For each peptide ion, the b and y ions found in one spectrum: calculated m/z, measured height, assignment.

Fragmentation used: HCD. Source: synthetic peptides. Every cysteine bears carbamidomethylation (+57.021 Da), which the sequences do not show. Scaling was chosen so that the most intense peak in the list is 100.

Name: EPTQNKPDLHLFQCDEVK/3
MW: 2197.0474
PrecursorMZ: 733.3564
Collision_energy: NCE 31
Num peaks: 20
147.113 60 y1
227.103 5 b2
246.181 47 y2
375.224 15 y3
490.251 7 y4
519.750 4 y8 2+
588.279 37 y9 2+
644.821 47 y10 2+
650.281 17 y5
710.865 5 b12 2+
750.861 51 y12 2+
778.340 21 y6
814.909 17 y13 2+
871.930 17 y14 2+
910.427 17 b8
925.408 100 y7
986.483 7 y16 2+
1038.492 76 y8
1175.551 13 y9
1500.715 6 y12

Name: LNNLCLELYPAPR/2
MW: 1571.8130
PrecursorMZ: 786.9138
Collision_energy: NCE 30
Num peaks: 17
175.119 8 y1
228.134 50 b2
272.172 17 y2
342.177 50 b3
343.209 2 y3
423.229 7 y7 2+
440.262 89 y4
455.261 11 b4
603.325 55 y5
615.292 8 b5
716.409 37 y6
845.452 58 y7
857.419 3 b7
958.536 57 y8
1118.566 100 y9
1231.650 26 y10
1345.693 18 y11

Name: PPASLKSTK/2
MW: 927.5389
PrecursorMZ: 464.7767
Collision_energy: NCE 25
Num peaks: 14
147.113 26 y1
195.113 6 b2
248.160 6 y2
266.150 2 b3
335.193 6 y3
367.724 3 y7 2+
391.724 5 b8 2+
416.250 100 y8 2+
576.372 2 y5
594.361 9 b6
663.404 7 y6
734.441 17 y7
782.441 6 b8
831.493 49 y8

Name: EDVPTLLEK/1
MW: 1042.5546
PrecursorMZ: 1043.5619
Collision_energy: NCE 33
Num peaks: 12
147.113 14 y1
245.077 26 b2
276.155 14 y2
344.145 27 b3
389.239 38 y3
502.324 27 y4
542.246 10 b5
603.371 7 y5
655.330 13 b6
700.424 100 y6
768.414 9 b7
799.492 20 y7

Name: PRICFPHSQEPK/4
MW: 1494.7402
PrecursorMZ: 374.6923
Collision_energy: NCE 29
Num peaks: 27
127.584 2 b2 2+
147.113 29 y1
187.108 16 y3 2+
244.166 100 y2
254.161 36 b2
303.490 18 b7 3+
332.501 6 b8 3+
337.676 12 b5 2+
363.182 20 y6 2+
367.245 7 b3
373.208 4 y3
375.187 52 b9 3+
386.202 15 b6 2+
411.709 34 y7 2+
418.201 5 b10 3+
454.732 26 b7 2+
466.903 24 y11 3+
485.243 11 y8 2+
498.248 24 b8 2+
501.267 5 y4
562.277 29 b9 2+
565.258 4 y9 2+
588.299 37 y5
626.798 14 b10 2+
674.344 32 b5
725.358 8 y6
822.410 9 y7

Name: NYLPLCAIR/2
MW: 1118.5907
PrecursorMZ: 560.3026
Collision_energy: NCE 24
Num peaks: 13
175.119 1 y1
278.114 30 b2
288.203 1 y2
359.240 1 y3
365.207 13 y6 2+
391.198 39 b3
421.749 11 y7 2+
488.250 1 b4
503.281 1 y8 2+
519.271 2 y4
632.355 2 y5
729.408 100 y6
842.492 26 y7

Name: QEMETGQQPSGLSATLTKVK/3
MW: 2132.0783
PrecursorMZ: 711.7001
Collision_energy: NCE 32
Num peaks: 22
147.113 22 y1
246.181 8 y2
258.108 17 b2
475.324 14 y4
518.192 6 b4
552.835 5 y11 2+
588.408 4 y5
601.361 45 y12 2+
619.239 9 b5
665.390 4 y13 2+
689.456 20 y6
757.930 15 y15 2+
760.493 15 y7
804.319 7 b7
808.454 27 y16 2+
847.525 41 y8
872.976 7 y17 2+
932.378 5 b8
938.496 7 y18 2+
1017.630 26 y10
1104.662 17 y11
1201.715 100 y12

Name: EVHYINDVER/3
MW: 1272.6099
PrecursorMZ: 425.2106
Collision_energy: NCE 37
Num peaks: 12
175.119 66 y1
229.118 3 b2
304.162 100 y2
366.177 54 b3
403.230 47 y3
518.257 34 y4
529.241 20 b4
632.300 15 y5
642.325 4 b5
756.367 2 b6
871.394 2 b7
908.447 3 y7

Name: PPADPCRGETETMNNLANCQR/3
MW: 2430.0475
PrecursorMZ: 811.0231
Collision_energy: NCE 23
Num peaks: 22
381.177 54 b4
397.684 3 b7 2+
463.208 3 y3
490.716 4 b9 2+
495.233 3 y8 2+
577.251 9 y4
605.761 10 b11 2+
648.288 26 y5
656.285 7 b12 2+
721.806 8 b13 2+
761.372 11 y6
778.827 12 b14 2+
835.849 9 b15 2+
875.415 11 y7
892.391 16 b16 2+
927.909 5 b17 2+
989.458 12 y8
1025.946 100 y17 2+
1083.460 7 y18 2+
1118.978 13 y19 2+
1167.505 30 y20 2+
1221.546 4 y10

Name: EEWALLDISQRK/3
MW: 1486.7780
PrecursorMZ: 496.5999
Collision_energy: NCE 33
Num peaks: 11
147.113 74 y1
316.198 48 y5 2+
373.711 31 y6 2+
430.253 83 y7 2+
486.795 83 y8 2+
518.305 88 y4
522.314 77 y9 2+
615.354 31 y10 2+
631.389 48 y5
746.416 100 y6
859.500 60 y7

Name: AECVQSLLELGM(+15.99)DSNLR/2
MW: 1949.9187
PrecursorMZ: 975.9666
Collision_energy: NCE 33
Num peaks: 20
175.119 23 y1
201.087 20 b2
288.203 5 y2
361.118 100 b3
402.246 10 y3
460.186 24 b4
489.278 53 y4
588.245 10 b5
604.305 22 y5
675.277 13 b6
751.340 12 y6
788.361 10 b7
808.362 90 y7
901.445 5 b8
921.446 58 y8
1050.488 71 y9
1163.573 72 y10
1276.657 28 y11
1363.689 47 y12
1491.747 23 y13

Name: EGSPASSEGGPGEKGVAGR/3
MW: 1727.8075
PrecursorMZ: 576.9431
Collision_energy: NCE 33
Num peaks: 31
175.119 2 y1
187.071 1 b2
232.140 3 y2
274.103 11 b3
294.185 1 y6 2+
303.178 7 y3
358.706 1 y7 2+
371.156 1 b4
387.217 1 y8 2+
402.246 2 y4
435.743 11 y9 2+
442.193 2 b5
459.267 16 y5
464.254 8 y10 2+
492.765 29 y11 2+
529.225 2 b6
557.286 18 y12 2+
587.362 8 y6
600.802 58 y13 2+
644.318 100 y14 2+
679.837 64 y15 2+
716.405 1 y7
728.363 33 y16 2+
773.426 2 y8
870.479 10 y9
927.501 4 y10
984.522 11 y11
1113.565 3 y12
1200.597 3 y13
1287.629 2 y14
1358.666 1 y15